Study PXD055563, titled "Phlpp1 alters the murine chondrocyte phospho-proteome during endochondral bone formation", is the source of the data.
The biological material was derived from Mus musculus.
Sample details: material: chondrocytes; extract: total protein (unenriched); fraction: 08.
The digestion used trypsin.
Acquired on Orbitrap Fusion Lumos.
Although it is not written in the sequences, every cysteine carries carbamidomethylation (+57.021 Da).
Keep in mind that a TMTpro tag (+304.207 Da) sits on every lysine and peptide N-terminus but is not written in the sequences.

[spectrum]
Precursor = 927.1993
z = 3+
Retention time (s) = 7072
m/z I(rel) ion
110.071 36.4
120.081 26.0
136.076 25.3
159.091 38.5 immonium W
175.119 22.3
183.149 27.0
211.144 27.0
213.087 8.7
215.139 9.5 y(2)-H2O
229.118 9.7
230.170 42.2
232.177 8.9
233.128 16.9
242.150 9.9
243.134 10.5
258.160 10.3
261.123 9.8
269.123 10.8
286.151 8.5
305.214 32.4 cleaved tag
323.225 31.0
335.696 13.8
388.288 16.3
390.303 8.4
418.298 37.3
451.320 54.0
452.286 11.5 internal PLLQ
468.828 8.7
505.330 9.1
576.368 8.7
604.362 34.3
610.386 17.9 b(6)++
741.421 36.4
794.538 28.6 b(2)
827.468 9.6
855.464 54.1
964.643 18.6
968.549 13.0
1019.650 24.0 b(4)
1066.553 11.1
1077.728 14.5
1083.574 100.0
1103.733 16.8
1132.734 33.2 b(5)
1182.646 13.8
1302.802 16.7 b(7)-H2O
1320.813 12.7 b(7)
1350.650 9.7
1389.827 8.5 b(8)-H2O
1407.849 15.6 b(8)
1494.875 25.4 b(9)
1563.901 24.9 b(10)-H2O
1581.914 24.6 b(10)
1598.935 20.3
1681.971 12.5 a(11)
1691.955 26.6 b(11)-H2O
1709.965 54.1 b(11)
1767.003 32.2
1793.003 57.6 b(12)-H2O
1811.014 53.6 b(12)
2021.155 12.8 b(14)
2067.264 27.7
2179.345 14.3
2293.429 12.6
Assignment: GKPQISTSSSQTPLLQWVLT 99%
PTMs: only the fixed ones; Chemical formula: C113[13C]14H209N27[15N]4O37; Calculated mass: 2778.5777 Da; Intensity explained: 37%; Cleavages seen: 11 of 19; From protein: Heme oxygenase 1 (Hmox1, P14901); Protein positions: 255-274; Peptide ends: one end was not made by the enzyme; Residues the ladder does not order: G1-K2, P3-Q4, P13-L14, L15-T20